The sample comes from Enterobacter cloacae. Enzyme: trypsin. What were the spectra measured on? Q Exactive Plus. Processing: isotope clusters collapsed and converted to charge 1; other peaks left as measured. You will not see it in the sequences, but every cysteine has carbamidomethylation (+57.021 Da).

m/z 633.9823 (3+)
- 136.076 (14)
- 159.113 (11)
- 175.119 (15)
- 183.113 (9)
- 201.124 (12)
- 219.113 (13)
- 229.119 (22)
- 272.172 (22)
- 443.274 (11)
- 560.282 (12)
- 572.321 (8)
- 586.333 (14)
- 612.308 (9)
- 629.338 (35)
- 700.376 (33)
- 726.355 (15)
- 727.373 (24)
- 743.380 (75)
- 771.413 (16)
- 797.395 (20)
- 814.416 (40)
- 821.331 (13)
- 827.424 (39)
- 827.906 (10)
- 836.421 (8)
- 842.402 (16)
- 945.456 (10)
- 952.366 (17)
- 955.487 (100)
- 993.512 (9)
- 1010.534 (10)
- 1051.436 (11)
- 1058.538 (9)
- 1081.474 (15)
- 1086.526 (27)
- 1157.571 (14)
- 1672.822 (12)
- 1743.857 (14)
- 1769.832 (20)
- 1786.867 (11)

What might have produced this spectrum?
LDALREEQMANGEK(+43.01)PR (good)

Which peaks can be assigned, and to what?
175.12: y1
201.12: a2
229.12: b2
272.17: y2
443.27: y3
572.32: y4
612.31: y5-17
629.34: y5
726.36: y6-17
743.38: y6
797.40: y7-17
814.42: y7
827.42: b7
827.91: y14-17^2+
836.42: y14^2+
945.46: y8
955.49: b8
1058.54: a9
1086.53: b9
1157.57: b10
1769.83: y15-17
1786.87: y15

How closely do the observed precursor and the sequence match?
Since the calculated m/z is 633.9829, the error works out to -0.9 ppm.

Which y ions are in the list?
y1, y2, y3, y4, y5, y6, y7, y8, y14 and y15.

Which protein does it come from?
Glutamate--tRNA ligase (gltX, A0A4Q2EBA6), residues 105 to 120; number of other genes with the same peptide: 1.

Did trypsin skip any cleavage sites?
Uncut after R5; total 1.